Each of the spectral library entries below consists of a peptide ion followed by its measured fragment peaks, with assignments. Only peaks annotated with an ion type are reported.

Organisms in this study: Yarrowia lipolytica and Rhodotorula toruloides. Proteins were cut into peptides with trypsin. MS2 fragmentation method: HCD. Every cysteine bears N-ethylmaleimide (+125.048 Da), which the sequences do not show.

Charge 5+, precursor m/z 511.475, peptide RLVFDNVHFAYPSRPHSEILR
	(110.071 28) = immonium H
	(120.080 22) = immonium F
	(136.075 37) = immonium Y
	(175.118 10) = y(1)
	(189.086 6) = int SE-CO
	(217.082 8) = int SE
	(270.192 11) = b(2)
	(285.134 6) = int HF
	(288.203 15) = y(2)
	(309.184 8) = y(5)²⁺
	(369.261 23) = b(3)
	(397.891 15) = y(10)³⁺
	(401.287 33) = y(3)
	(452.245 5) = y(11)³⁺
	(491.267 34) = b(8)²⁺
	(507.874 90) = prec-H2O⁵⁺
	(508.074 99) = prec-NH3⁵⁺
	(508.272 22) = prec-NH3⁵⁺ 13C
	(516.329 6) = b(4)
	(524.947 6) = y(13)³⁺
	(530.330 13) = y(4)
	(547.807 18) = y(9)²⁺
	(564.802 27) = b(9)²⁺
	(570.635 52) = y(14)³⁺
	(587.328 12) = y(10)-H2O²⁺
	(596.334 100) = y(10)²⁺
	(600.320 51) = b(10)²⁺
	(617.361 12) = y(5)
	(631.356 29) = b(5)
	(641.671 6) = y(16)³⁺
	(646.336 40) = b(16)³⁺
	(669.348 5) = y(11)-NH3²⁺
	(677.865 18) = y(11)²⁺
	(680.014 13) = y(17)³⁺
	(681.851 8) = b(11)²⁺
	(713.384 28) = y(12)²⁺
	(718.365 12) = b(18)³⁺
	(729.036 10) = y(18)³⁺
	(745.399 39) = b(6)
	(786.918 29) = y(13)²⁺
	(816.473 13) = a(7)
	(844.468 29) = b(7)
	(851.472 6) = y(7)
	(855.446 6) = y(14)²⁺
Reliability: 99%

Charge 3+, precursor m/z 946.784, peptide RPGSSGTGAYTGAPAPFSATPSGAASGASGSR
	(136.075 3) = immonium Y
	(245.128 7) = y(2)-NH3
	(332.160 4) = int PFS
	(403.199 3) = int APFS
	(502.742 15) = y(12)²⁺
	(504.247 8) = int PFSAT
	(509.241 6) = b(11)-H2O²⁺
	(537.751 10) = b(12)-H2O²⁺
	(546.760 7) = b(12)²⁺
	(553.269 5) = y(13)²⁺
	(582.274 7) = b(13)²⁺
	(621.296 6) = y(7)
	(630.795 7) = b(14)²⁺
	(666.322 5) = b(15)²⁺
	(692.325 8) = y(8)
	(745.357 8) = y(9)-H2O
	(754.363 25) = y(17)²⁺
	(763.370 4) = y(9)
	(771.375 7) = b(9)
	(788.385 6) = b(17)²⁺
	(820.388 9) = y(10)
	(831.899 5) = b(18)²⁺
	(838.404 11) = y(19)²⁺
	(858.402 5) = b(19)-H2O²⁺
	(907.424 6) = y(11)
	(917.942 6) = b(20)²⁺
	(934.435 5) = b(10)
	(1004.477 100) = y(12)
	(1035.482 7) = b(11)
	(1061.501 4) = y(24)-NH3²⁺
	(1092.504 9) = b(12)
	(1105.525 21) = y(13)
	(1135.554 14) = a(13)
	(1163.546 57) = b(13)
	(1176.572 10) = y(14)
	(1263.594 9) = y(15)
	(1331.638 53) = b(15)
	(1410.674 4) = y(16)
	(1507.716 24) = y(17)
	(1675.794 8) = y(19)
Reliability: 99%